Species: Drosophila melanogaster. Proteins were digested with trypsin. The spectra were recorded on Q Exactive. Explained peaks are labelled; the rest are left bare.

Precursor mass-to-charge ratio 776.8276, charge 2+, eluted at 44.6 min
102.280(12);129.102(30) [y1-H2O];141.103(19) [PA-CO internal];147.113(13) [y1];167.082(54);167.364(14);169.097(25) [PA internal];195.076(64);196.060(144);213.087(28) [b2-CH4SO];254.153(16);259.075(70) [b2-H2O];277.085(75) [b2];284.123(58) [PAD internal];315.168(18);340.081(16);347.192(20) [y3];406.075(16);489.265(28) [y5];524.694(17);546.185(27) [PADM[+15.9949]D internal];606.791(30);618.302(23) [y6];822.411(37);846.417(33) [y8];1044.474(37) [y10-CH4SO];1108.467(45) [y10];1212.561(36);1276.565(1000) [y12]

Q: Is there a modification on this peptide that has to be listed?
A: Yes, oxidation on M2 and oxidation on M6.

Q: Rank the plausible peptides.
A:
* EM[+15.9949]PADM[+15.9949]DIEAAAEK: 99%

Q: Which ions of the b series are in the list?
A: b2.

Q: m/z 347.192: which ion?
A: The ion y3 gives the peak at m/z 347.192; it corresponds to the last 3 residues (AEK), charge 1+.